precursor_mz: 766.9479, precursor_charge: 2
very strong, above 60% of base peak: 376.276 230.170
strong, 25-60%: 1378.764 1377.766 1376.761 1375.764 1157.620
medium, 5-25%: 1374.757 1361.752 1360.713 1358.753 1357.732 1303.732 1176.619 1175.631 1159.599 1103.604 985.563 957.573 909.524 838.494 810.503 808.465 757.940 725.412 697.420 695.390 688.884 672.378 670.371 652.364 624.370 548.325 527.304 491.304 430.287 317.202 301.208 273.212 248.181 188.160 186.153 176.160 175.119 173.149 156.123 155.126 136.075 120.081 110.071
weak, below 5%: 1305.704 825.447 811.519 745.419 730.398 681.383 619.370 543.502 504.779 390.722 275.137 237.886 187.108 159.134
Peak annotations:
tag ion: 230.170
y1: 376.276
b8: 1157.620
immonium H: 110.071
b5: 838.494
b3: 624.370
b4: 725.412
y3: 548.325
y4: 695.390
a4: 697.420
b1: 317.202
a5: 810.503
y5: 808.465
prec-H2O++: 757.940
b2: 430.287
b6: 985.563
y7: 1103.604
y2: 491.304
y6: 909.524
immonium F: 120.081
a6: 957.573
First choice: (tmt)-SLH(cam)TLFGDK(tmt) 90%
Molecular formula: C64[13C]8H115N15[15N]2O19
Error: +3.1 ppm
Backbone bonds with an ion: 8 of 8
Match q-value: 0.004
Protein's organism: Homo sapiens
Order not shown by the fragments: none

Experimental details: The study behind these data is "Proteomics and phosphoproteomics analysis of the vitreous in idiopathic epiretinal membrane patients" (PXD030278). Sample source (organism): Homo sapiens. Sample details: material: vitreous humor. Digestion of the proteins employed trypsin. The instrument in this experiment was Orbitrap Exploris 480; ions were fragmented by HCD.